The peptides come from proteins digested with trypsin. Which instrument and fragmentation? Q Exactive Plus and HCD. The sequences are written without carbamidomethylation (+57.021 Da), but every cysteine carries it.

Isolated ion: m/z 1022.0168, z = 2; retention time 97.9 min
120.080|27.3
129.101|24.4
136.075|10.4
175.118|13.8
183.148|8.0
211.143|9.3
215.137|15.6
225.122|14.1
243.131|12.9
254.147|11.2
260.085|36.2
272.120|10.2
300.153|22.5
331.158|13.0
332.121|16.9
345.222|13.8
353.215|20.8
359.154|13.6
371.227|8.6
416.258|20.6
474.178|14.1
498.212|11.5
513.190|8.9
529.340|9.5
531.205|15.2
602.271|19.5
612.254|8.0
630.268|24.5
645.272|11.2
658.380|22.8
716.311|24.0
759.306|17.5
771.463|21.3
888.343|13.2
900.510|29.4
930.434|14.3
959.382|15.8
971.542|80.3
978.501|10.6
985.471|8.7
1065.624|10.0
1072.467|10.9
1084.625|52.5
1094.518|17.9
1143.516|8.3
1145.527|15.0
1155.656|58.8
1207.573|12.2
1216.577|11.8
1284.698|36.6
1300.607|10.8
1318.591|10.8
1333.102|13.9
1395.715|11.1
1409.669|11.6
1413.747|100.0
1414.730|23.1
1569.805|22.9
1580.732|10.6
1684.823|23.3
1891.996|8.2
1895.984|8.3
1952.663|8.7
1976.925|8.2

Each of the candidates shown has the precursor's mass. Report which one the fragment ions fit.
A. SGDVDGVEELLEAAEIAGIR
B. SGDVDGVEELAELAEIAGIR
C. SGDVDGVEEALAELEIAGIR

Candidate C.

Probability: 0.99
Ion assignments: 175.118 is y1 +R, 345.222 is y3 +GI, 416.258 is y4 +A, 529.340 is y5 +I, 658.380 is y6 +E, 771.463 is y7 +L, 900.510 is y8 +E, 971.542 is y9 +A, 1084.625 is y10 +L, 1155.656 is y11 +A, 1284.698 is y12 +E, 1413.747 is y13 +E, 978.501 is y19 2+, 260.085 is b3 +SGD, 359.154 is b4 +V, 474.178 is b5 +D, 531.205 is b6 +G, 630.268 is b7 +V, 759.306 is b8 +E, 888.343 is b9 +E, 959.382 is b10 +A, 1072.467 is b11 +L, 1143.516 is b12 +A, 1395.715 is y13-H2O, 513.190 is b6-H2O, 612.254 is b7-H2O, 331.158 is a4, 602.271 is a7, 215.137 is int EL-CO, 225.122 is int EL-H2O, 243.131 is int EL, 272.120 is int GDV